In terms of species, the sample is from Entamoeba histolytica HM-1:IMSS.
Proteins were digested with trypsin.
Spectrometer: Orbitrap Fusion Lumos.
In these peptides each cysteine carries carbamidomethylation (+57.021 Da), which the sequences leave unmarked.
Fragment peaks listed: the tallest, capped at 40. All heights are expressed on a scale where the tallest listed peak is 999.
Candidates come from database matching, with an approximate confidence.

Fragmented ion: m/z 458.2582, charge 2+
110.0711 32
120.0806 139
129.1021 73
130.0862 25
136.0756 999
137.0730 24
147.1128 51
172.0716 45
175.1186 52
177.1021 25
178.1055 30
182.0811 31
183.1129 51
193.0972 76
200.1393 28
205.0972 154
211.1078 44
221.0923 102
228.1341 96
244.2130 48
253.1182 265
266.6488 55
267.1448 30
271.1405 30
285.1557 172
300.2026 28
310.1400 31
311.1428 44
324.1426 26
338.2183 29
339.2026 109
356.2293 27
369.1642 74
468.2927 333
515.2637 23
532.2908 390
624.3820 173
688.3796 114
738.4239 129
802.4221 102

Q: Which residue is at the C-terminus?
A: Arginine, written R.

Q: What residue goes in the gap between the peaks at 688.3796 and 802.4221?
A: The two peaks differ by 114.0425; this matches asparagine (N), residue mass 114.0429.

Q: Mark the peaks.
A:
mz,ion
175.1186,y1+
200.1393,a2+
211.1078,b2-NH3+
228.1341,b2+
266.6488,y4++
267.1448,b3-H2O+
271.1405,internal NGV
285.1557,b3+
468.2927,y4-CH4SO+
515.2637,y4-NH3+
532.2908,y4+
624.3820,y6-CH4SO+
688.3796,y6+
738.4239,y7-CH4SO+
802.4221,y7+

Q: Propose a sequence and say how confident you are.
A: INGVPLM(+15.99)R (99%)

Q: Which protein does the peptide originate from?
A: Large ribosomal subunit protein eL6 (RPL6, O15595), residues 97 to 104; it is shared, with other genes numbering 2.

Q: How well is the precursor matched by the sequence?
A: The m/z should be 458.2577 in theory, so the error is +1.2 ppm.